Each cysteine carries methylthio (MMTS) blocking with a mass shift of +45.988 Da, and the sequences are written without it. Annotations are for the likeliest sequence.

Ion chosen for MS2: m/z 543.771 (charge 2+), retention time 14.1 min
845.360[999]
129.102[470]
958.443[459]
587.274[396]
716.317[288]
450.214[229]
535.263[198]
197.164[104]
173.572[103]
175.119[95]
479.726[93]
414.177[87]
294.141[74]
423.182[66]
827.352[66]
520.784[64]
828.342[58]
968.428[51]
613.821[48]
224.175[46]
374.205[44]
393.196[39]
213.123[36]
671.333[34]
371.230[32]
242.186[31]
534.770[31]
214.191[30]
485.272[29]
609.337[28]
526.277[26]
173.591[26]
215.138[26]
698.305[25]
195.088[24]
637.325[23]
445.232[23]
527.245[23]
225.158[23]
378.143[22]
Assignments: 175.119 = y1; 214.191 = a2; 224.175 = b2-H2O; 225.158 = b2-NH3; 242.186 = b2; 294.141 = y4++; 371.230 = b3; 414.177 = y6-H2O++; 423.182 = y6++; 479.726 = y7++; 534.770 = p-H2O++; 535.263 = p-NH3++; 587.274 = y4; 698.305 = y5-H2O; 716.317 = y5; 827.352 = y6-H2O; 845.360 = y6; 958.443 = y7
Sequence: KLEEM(+15.99)HQR, probability 0.65; or KLEEHM(+15.99)QR, probability 0.35
Two adjacent residues could be the other way round.
Precursor neutral mass: 1085.527 Da

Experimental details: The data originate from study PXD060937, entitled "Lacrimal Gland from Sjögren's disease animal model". The sample derives from Mus musculus. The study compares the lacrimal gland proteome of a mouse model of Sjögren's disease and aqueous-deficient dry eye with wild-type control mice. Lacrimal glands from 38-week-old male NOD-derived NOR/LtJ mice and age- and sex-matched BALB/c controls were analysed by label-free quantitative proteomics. Proteins were proteolysed with trypsin. Spectra were acquired by HCD fragmentation; the instrument was Orbitrap Fusion ETD.